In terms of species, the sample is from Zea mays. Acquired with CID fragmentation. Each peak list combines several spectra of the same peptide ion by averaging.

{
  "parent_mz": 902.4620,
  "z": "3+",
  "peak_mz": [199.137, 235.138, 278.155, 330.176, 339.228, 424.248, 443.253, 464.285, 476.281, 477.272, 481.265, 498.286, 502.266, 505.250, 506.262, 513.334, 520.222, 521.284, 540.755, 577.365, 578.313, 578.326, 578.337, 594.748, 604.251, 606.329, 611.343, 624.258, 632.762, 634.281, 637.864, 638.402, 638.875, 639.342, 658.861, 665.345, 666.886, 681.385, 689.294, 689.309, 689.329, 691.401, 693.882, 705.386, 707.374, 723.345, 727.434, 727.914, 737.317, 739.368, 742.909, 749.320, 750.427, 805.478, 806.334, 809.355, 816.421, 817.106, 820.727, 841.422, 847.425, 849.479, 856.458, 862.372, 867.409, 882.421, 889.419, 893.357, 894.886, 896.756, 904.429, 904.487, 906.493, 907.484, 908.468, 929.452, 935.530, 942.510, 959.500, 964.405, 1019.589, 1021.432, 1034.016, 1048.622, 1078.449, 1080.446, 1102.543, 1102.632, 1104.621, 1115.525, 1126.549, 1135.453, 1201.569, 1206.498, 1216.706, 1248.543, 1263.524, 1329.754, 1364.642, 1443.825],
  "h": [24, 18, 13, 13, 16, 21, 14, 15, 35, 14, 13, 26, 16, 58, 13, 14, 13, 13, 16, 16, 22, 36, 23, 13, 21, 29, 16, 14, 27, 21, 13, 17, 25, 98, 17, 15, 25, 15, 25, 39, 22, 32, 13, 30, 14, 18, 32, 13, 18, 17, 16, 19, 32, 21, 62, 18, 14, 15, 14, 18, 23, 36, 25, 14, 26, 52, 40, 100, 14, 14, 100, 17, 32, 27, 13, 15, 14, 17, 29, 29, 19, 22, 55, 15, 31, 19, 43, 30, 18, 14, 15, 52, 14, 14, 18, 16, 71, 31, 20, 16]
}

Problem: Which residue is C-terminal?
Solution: Arginine, symbol R.

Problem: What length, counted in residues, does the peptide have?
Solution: 28 residues in total.

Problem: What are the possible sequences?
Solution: PAPPLYPIGPVLNLGAGGGASGDEAC[Carbamidomethyl]VR
Confidence in the match: 99%
Also possible: none

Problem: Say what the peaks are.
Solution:
424.248	internal PVLN
464.285	internal PIGPV
476.281	b5
505.250	y4
506.262	y4 M+1
577.365	internal PIGPVL
594.748	y13-H2O++
611.343	a6
634.281	y5
639.342	b6
681.385	internal PPLYPI
737.317	y16-NH3++
749.320	y6
806.334	y7
849.479	b8
893.357	y8
896.756	precursor-NH3+++
906.493	b9
907.484	b9 M+1
964.405	y9
1021.432	y10
1034.016	y22++
1078.449	y11
1102.632	b11
1115.525	y23++
1135.453	y12
1206.498	y13
1263.524	y14
1329.754	b13